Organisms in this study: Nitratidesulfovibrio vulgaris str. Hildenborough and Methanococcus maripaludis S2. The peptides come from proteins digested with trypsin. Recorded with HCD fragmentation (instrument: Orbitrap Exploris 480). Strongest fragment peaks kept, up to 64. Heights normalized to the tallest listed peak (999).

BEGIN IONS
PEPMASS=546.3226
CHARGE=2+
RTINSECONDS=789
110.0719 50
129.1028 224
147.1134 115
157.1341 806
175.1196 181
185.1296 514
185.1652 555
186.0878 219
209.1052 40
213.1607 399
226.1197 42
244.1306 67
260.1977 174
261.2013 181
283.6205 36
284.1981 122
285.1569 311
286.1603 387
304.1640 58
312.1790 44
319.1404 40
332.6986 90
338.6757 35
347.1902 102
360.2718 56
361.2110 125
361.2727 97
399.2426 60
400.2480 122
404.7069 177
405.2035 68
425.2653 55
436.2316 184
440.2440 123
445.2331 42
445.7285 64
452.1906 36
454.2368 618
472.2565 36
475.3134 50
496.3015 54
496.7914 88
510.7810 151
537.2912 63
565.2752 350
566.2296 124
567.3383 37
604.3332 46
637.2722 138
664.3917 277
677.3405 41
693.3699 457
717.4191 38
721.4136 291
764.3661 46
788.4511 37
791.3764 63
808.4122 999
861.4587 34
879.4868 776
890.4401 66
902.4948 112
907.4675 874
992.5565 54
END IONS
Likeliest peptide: VLASGPAALHR [very strong, 99%]
Mods: none
Calculated mass: 1090.6247 Da
Error: +5.4 ppm
Intensity explained: 28%
Backbone bonds with an ion: 10 of 10
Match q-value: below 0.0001
Source protein: DNA mismatch repair protein MutL (mutL, Q72ET5)
Position in protein: 143-153
Annotation: 110.0719 is immonium H, 175.1196 is y1, 185.1652 is a2, 213.1607 is b2, 226.1197 is int(GPA), 284.1981 is b3, 312.1790 is y2, 332.6986 is y6^2+, 361.2110 is y7^2+, 425.2653 is y3, 440.2440 is y9^2+, 496.3015 is y4, 496.7914 is y10^2+, 567.3383 is y5, 664.3917 is y6, 721.4136 is y7, 879.4868 is y9
Probable co-eluting peptide: AIVDKEFNR, charge 2, m/z 546.30; its peaks: 185.1296 is b2, 436.2316 is y3, 565.2752 is y4, 693.3699 is y5, 907.4675 is y7